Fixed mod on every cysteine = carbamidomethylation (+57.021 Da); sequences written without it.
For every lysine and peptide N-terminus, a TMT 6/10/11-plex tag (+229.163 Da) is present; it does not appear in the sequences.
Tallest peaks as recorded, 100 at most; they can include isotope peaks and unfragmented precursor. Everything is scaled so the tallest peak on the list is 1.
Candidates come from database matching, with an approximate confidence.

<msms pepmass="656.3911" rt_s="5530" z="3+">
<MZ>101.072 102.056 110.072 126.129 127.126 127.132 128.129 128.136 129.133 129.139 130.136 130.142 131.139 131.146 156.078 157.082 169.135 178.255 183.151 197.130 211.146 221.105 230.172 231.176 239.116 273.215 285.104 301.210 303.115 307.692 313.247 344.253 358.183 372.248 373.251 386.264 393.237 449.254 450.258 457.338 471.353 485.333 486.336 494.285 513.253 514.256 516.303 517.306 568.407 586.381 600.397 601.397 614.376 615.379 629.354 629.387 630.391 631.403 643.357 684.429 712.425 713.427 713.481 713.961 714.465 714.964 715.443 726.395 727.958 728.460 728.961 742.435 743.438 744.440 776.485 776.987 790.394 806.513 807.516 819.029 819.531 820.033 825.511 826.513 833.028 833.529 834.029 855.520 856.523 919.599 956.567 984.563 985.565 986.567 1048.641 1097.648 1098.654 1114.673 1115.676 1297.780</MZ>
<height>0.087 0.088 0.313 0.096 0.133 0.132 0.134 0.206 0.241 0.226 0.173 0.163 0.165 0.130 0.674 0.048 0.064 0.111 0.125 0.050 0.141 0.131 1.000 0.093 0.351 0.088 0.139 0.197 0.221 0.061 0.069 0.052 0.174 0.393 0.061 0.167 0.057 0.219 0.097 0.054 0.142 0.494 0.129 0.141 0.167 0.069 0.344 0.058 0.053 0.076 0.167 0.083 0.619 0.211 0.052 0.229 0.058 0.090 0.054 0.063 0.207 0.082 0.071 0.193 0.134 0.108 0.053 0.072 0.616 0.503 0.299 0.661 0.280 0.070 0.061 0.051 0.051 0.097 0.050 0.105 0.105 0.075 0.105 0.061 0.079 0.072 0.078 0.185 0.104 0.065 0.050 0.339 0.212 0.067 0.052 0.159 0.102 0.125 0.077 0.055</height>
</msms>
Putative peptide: AALEQLELKPIM(+15.99)H
Conf.: firm
Elemental formula: C83[13C]8H153N19[15N]2O24S
Calculated mass: 1966.1327 Da
Precursor mass error: +9.5 ppm
Matched intensity: 79%
Bonds covered: 12 of 12
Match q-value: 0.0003
Protein: Nicotinate-nucleotide--dimethylbenzimidazole phosphoribosyltransferase (cobT, B8G2F3)
Organism: Desulfitobacterium hafniense
Measured neutral mass: 1966.151 Da
Specificity: one end was not made by the enzyme
Fragment assignments: 101.072 is imm(Q), 102.056 is imm(E), 110.072 is imm(H), 126.129 is reporter, 127.126 is reporter, 127.132 is reporter, 128.129 is reporter, 128.136 is reporter, 129.133 is reporter, 129.139 is reporter, 130.136 is reporter, 130.142 is reporter, 131.139 is reporter, 131.146 is reporter, 156.078 is y1, 157.082 is y1 M+1, 183.151 is internal PI-28, 211.146 is internal PI, 230.172 is tag ion, 231.176 is tag ion M+1, 239.116 is y2-64, 273.215 is a1, 285.104 is y2-18, 301.210 is b1, 303.115 is y2, 344.253 is a2, 358.183 is internal PIM(+15.99), 372.248 is b2, 373.251 is b2 M+1, 449.254 is y4-64, 450.258 is y4-64 M+1, 457.338 is a3, 471.353 is internal LK, 485.333 is b3, 486.336 is b3 M+1, 513.253 is y4, 514.256 is y4 M+1, 568.407 is internal LKP, 586.381 is a4, 600.397 is internal ELK, 601.397 is internal ELK M+1, 614.376 is b4, 615.379 is b4 M+1, 713.481 is internal LELK, 715.443 is internal KPIM(+15.99), 727.958 is b9^2, 728.460 is b9^2 M+1, 728.961 is b9^2 M+2, 742.435 is b5, 743.438 is b5 M+1, 744.440 is b5 M+2, 776.485 is b10^2, 776.987 is b10^2 M+1, 806.513 is y5-64, 807.516 is y5-64 M+1, 833.028 is b11^2, 833.529 is b11^2 M+1, 834.029 is b11^2 M+2, 855.520 is b6, 856.523 is b6 M+1, 919.599 is y6-64, 956.567 is a7, 984.563 is b7, 985.565 is b7 M+1, 986.567 is b7 M+2, 1048.641 is y7-64, 1097.648 is b8, 1098.654 is b8 M+1

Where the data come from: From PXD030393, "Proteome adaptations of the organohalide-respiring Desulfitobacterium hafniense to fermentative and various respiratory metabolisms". The material is from Desulfitobacterium hafniense DCB-2. Recorded for this sample: strain: DCB-2; material: cells; extract: OFF-Gel peptide fraction; fraction: 04. The protein sample was treated with trypsin for digestion. Run on Orbitrap Fusion Lumos, fragmented with HCD.